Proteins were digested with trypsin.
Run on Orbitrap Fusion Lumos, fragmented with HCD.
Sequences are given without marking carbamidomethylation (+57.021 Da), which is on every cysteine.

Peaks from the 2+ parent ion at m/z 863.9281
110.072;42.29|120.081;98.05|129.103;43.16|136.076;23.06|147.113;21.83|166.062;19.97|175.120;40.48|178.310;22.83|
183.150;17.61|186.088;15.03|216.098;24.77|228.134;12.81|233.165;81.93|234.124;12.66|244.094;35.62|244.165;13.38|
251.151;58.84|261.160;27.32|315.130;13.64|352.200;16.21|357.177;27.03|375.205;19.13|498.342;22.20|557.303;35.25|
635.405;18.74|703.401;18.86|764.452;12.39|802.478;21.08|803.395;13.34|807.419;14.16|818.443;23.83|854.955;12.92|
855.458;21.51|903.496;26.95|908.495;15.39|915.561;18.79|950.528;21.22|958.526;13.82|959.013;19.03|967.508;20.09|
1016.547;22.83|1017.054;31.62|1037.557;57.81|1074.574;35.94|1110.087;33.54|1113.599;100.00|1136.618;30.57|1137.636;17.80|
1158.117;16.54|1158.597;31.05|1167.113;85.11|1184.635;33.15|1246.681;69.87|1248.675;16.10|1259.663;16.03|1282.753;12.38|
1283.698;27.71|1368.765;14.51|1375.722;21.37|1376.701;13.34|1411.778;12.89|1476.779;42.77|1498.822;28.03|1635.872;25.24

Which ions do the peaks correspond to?
- H immonium, 110.072
- F immonium, 120.081
- y1, 175.120
- int. DAQ, 315.130
- int. QFV, 375.205
- y4, 498.342
- y5, 635.405
- y6, 764.452
- y7, 950.528
- y8, 1037.557
- y9, 1136.618
- y10, 1283.698

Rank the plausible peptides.
EDAQFVSWEHPIIR
Confidence in the match: fairly confident